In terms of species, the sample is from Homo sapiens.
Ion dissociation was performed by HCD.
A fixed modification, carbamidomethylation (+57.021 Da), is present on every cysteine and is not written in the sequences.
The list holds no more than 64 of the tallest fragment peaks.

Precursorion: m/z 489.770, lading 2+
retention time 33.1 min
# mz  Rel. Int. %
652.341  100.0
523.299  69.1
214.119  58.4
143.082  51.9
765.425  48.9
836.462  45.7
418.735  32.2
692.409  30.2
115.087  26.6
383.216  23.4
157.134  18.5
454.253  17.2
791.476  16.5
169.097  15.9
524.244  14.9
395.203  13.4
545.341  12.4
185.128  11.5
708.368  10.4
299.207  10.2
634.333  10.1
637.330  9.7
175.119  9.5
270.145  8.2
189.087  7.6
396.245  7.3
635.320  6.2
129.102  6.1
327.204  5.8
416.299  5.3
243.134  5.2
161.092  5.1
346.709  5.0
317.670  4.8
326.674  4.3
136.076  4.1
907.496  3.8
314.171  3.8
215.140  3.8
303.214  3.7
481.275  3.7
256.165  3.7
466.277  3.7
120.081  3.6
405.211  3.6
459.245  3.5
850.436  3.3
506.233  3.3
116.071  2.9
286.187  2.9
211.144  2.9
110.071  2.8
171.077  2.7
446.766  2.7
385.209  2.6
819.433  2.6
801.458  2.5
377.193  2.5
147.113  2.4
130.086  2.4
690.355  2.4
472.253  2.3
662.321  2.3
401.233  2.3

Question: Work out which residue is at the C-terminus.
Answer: Lysine, symbol K.

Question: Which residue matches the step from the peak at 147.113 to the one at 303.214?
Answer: Observed 156.101, residue mass 156.101, matched to arginine (R).

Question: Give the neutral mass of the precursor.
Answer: The neutral mass is 977.525 Da, from (m/z − 1.00728) × 2.

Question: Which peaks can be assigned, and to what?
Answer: 115.087 is a2, 129.102 is y1-18, 130.086 is y1-17, 136.076 is immonium Y, 143.082 is b2, 147.113 is y1, 157.134 is internal AL-28, 185.128 is internal AL, 214.119 is b3, 215.140 is internal LE-28, 243.134 is internal LE, 256.165 is internal AAL, 286.187 is y2-17, 299.207 is a4, 303.214 is y2, 314.171 is internal ALE, 317.670 is y5-18^2, 326.674 is y5^2, 327.204 is b4, 377.193 is internal GYR, 383.216 is y6^2, 385.209 is internal AALE, 418.735 is y7^2, 454.253 is y8^2, 466.277 is y3, 506.233 is internal EGYR, 523.299 is y4, 634.333 is y5-18, 635.320 is y5-17, 652.341 is y5, 765.425 is y6, 819.433 is y7-17, 836.462 is y7, 907.496 is y8

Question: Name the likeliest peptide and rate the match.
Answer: AAALEGYRK - 99%

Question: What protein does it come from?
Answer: GA-binding protein alpha chain (GABPA, Q06546), residues 167 to 175.

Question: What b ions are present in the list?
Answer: b2, b3 and b4.